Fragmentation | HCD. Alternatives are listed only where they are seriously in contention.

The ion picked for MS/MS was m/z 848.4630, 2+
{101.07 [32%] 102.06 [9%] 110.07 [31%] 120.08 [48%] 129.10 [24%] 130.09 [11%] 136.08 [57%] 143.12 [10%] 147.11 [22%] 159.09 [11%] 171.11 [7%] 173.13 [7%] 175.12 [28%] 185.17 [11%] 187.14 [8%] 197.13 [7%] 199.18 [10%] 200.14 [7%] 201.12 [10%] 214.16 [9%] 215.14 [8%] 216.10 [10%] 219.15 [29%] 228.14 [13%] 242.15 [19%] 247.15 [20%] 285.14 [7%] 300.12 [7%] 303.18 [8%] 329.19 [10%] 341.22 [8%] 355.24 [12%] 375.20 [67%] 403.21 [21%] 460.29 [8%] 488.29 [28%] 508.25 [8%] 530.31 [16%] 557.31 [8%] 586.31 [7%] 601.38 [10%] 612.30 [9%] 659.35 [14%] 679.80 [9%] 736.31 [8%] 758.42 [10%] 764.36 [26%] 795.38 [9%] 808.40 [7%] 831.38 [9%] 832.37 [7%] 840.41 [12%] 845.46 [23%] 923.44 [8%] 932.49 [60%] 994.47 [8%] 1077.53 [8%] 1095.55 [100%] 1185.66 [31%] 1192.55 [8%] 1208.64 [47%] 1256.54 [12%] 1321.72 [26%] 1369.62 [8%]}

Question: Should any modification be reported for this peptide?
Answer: No modification to report.

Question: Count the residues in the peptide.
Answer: A total of 14 residues.

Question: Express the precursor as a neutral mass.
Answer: Result 1694.911 Da; calc: (m/z − 1.00728) × 2.

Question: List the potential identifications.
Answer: FVQLLYSSVENIQR
Posterior probability: 0.99
Other contenders: -

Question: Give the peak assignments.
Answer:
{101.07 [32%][imm. Q] 102.06 [9%][imm. E] 110.07 [31%][n/a] 120.08 [48%][imm. F] 129.10 [24%][n/a] 130.09 [11%][n/a] 136.08 [57%][imm. Y] 143.12 [10%][n/a] 147.11 [22%][n/a] 159.09 [11%][n/a] 171.11 [7%][n/a] 173.13 [7%][n/a] 175.12 [28%][y(1)] 185.17 [11%][n/a] 187.14 [8%][n/a] 197.13 [7%][n/a] 199.18 [10%][n/a] 200.14 [7%][internal VQ-CO] 201.12 [10%][n/a] 214.16 [9%][internal QL-CO] 215.14 [8%][n/a] 216.10 [10%][n/a] 219.15 [29%][a(2)] 228.14 [13%][internal VQ] 242.15 [19%][internal QL] 247.15 [20%][b(2)] 285.14 [7%][n/a] 300.12 [7%][n/a] 303.18 [8%][y(2)] 329.19 [10%][n/a] 341.22 [8%][internal VQL] 355.24 [12%][internal QLL] 375.20 [67%][b(3)] 403.21 [21%][n/a] 460.29 [8%][a(4)] 488.29 [28%][b(4)] 508.25 [8%][n/a] 530.31 [16%][y(4)] 557.31 [8%][n/a] 586.31 [7%][n/a] 601.38 [10%][b(5)] 612.30 [9%][n/a] 659.35 [14%][y(5)] 679.80 [9%][n/a] 736.31 [8%][n/a] 758.42 [10%][y(6)] 764.36 [26%][n/a] 795.38 [9%][n/a] 808.40 [7%][n/a] 831.38 [9%][n/a] 832.37 [7%][n/a] 840.41 [12%][n/a] 845.46 [23%][y(7)] 923.44 [8%][n/a] 932.49 [60%][y(8)] 994.47 [8%][n/a] 1077.53 [8%][n/a] 1095.55 [100%][y(9)] 1185.66 [31%][n/a] 1192.55 [8%][n/a] 1208.64 [47%][y(10)] 1256.54 [12%][n/a] 1321.72 [26%][y(11)] 1369.62 [8%][n/a]}

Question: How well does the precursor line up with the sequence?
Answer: The deviation from the calculated m/z of 848.4569 is +7.2 ppm.

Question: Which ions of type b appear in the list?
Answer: b2, b3, b4 and b5.